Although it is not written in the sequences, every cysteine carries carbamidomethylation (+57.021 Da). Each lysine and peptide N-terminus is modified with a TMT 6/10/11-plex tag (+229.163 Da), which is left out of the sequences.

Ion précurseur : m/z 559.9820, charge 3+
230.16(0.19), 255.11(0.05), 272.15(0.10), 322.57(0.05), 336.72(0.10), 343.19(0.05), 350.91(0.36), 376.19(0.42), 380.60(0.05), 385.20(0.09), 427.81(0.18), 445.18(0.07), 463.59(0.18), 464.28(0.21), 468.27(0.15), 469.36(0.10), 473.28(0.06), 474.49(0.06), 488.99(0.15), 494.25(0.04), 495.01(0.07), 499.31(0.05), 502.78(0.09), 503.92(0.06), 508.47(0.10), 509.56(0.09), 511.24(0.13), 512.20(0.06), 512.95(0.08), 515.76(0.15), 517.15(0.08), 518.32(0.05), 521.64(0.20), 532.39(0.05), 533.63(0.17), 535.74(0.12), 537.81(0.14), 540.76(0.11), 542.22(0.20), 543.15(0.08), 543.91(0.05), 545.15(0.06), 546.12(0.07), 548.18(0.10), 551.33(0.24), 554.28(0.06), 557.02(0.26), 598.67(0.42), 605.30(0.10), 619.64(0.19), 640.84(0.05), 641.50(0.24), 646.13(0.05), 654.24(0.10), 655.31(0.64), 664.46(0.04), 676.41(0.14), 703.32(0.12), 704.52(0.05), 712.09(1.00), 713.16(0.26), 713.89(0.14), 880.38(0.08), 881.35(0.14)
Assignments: 255.11 y2-NH3, 272.15 y2, 343.19 b1, 350.91 b2(2+), 385.20 y3, 468.27 y4-H3PO4, 499.31 b5(2+), 557.02 b6(2+), 598.67 b7-H3PO4(2+), 619.64 y9-H3PO4(2+), 655.31 b8-H3PO4(2+), 880.38 y8-H3PO4, 881.35 y7
Peptide call: LKPEADT(ph)LPR
How sure: very high, 99%
Also possible: none found
Molecular formula: C66[13C]8H127N16[15N]2O23P; Error: -1.6 ppm; Share of listed intensity explained: 28%; Cleavages seen: 7 of 9; Source protein: Hepatic and glial cell adhesion molecule (HEPACAM, Q14CZ8); Taxon: Homo sapiens; Precursor neutral mass: 1676.924 Da

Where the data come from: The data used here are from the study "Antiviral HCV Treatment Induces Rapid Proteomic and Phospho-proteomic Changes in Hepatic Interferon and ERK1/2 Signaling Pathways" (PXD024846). This one is from Homo sapiens. Experimental condition: material: liver biopsy; clinical group: chronic hepatitis C virus infection; treatment: before and after direct-acting antiviral therapy mixed in TMT plex. The spectra were recorded on Orbitrap Fusion. Low-resolution MS/MS; allow 0.5 m/z on fragment masses.